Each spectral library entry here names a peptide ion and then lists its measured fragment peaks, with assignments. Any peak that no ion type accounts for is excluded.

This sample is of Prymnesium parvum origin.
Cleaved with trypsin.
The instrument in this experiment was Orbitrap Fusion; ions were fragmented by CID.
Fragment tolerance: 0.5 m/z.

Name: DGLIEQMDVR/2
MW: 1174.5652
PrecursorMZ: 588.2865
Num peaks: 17
258.18 93 a3+
274.24 170 y2+
286.16 514 b3+
371.20 206 y3-H2O+ or a4+
389.22 177 y3+
399.17 366 b4+
445.78 113 y7++
520.43 167 y4+
528.38 122 b5+
579.42 614 parent-H2O++
648.36 325 y5+
656.32 129 b6+
777.39 999 y6+
787.45 151 b7+
890.33 383 y7+
902.40 153 b8+
1001.58 97 b9+
Estimated probability: 0.99